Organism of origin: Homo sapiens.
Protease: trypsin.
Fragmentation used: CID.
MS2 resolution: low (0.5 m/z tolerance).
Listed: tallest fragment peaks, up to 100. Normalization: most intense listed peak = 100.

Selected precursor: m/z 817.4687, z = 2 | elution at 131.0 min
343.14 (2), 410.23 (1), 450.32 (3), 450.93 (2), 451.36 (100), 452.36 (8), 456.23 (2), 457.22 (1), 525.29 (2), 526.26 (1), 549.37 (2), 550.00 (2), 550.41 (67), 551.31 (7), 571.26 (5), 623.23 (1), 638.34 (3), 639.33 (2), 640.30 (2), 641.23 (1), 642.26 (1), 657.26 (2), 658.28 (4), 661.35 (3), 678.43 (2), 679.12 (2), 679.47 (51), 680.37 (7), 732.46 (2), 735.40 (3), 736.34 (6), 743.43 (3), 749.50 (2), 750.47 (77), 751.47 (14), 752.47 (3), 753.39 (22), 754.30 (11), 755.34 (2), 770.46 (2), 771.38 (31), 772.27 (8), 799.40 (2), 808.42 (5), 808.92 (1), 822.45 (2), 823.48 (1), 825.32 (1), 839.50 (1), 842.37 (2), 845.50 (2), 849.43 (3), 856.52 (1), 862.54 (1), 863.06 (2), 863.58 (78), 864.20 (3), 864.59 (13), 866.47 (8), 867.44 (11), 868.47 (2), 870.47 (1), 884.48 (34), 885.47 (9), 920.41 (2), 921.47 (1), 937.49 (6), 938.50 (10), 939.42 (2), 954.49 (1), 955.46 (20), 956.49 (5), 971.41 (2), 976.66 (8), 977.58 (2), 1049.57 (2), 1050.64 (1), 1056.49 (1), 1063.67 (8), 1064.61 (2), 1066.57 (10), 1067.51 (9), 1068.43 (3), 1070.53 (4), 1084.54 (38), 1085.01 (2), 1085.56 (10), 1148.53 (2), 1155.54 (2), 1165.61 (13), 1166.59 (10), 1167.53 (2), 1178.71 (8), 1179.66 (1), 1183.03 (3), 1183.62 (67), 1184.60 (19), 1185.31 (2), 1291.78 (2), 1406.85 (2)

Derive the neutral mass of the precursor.
In daltons, 1632.923, from (m/z − 1.00728) × 2.

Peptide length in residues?
Its length is 12 residues.

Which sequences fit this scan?
NLDLDSIIAEVK[+304.2071]
Confidence: almost certain, 99%

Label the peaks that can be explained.
451.36 y1 | 550.41 y2 | 679.47 y3 | 750.47 y4 | 863.58 y5 | 976.66 y6 | 1063.67 y7 | 1178.71 y8 | 343.14 b3 | 456.23 b4 | 571.26 b5 | 658.28 b6 | 771.38 b7 | 884.48 b8 | 955.46 b9 | 1084.54 b10 | 1183.62 b11 | 661.35 y3-H2O | 732.46 y4-H2O | 845.50 y5-H2O | 753.39 b7-H2O | 866.47 b8-H2O | 867.44 b8-NH3 | 937.49 b9-H2O | 938.50 b9-NH3 | 1066.57 b10-H2O | 1165.61 b11-H2O | 743.43 a7 | 808.42 precursor-H2O^2 | 452.36 y1 13C | 551.31 y2 13C | 680.37 y3 13C | 751.47 y4 13C | 754.30 b7-H2O 13C | 772.27 b7 13C | 868.47 b8-NH3 13C | 885.47 b8 13C | 939.42 b9-NH3 13C | 956.49 b9 13C | 977.58 y6 13C | 1064.61 y7 13C | 1179.66 y8 13C | 1184.60 b11 13C

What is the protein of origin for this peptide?
Keratin, type II cytoskeletal 75 (KRT75, O95678), residues 313 to 324 (other genes whose proteins hold it: 6).

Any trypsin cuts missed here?
None.

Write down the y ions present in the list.
y1, y2, y3, y4, y5, y6, y7 and y8.